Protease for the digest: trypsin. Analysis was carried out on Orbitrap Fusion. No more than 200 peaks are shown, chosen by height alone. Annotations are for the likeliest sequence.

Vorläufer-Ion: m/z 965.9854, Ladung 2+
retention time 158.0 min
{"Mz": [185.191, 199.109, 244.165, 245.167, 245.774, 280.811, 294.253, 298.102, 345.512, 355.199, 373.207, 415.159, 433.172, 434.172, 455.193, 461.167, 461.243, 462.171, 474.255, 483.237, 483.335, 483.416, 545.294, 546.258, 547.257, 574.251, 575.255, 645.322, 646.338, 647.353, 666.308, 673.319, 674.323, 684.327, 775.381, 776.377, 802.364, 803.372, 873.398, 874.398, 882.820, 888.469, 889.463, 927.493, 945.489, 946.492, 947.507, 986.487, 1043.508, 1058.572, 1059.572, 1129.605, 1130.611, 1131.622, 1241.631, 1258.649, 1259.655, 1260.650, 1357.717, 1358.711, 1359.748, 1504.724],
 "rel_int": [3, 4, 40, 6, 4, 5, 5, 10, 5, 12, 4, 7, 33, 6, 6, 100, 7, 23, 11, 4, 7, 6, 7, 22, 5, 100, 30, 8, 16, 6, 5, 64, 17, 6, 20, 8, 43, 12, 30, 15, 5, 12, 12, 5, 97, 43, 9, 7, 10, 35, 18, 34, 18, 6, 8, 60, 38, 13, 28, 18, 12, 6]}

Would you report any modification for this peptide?
Yes, it bears cyclisation to pyroglutamate on the N-terminus.

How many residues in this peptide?
The peptide is 18 residues long.

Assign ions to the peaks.
244.165 y2, 245.167 y2 M+1, 298.102 b3, 355.199 y3-H2O, 373.207 y3, 433.172 a4, 434.172 a4 M+1, 461.167 b4, 462.171 b4 M+1, 474.255 y4, 545.294 y5, 546.258 a5, 547.257 a5 M+1, 574.251 b5, 575.255 b5 M+1, 645.322 a6, 646.338 y6, 673.319 b6, 674.323 b6 M+1, 775.381 y7, 802.364 b7, 803.372 b7 M+1, 873.398 b8, 874.398 b8 M+1, 888.469 y8, 945.489 y9, 946.492 y9 M+1, 986.487 b9, 1043.508 b10, 1058.572 y10, 1059.572 y10 M+1, 1129.605 y11, 1130.611 y11 M+1, 1131.622 y11 M+2, 1241.631 y12-NH3, 1258.649 y12, 1259.655 y12 M+1, 1260.650 y12 M+2, 1357.717 y13, 1358.711 y13 M+1

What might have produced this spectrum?
(pyro)-QGEYLVEALGLETATEPK
Est. probability: 0.99

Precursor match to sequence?
The deviation from the calculated m/z of 965.9858 is -0.5 ppm.

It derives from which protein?
Multiple sugar transport system substrate-binding protein (ABID13_003256, A0A3E2VJH1, Enterocloster citroniae), residues 187 to 204.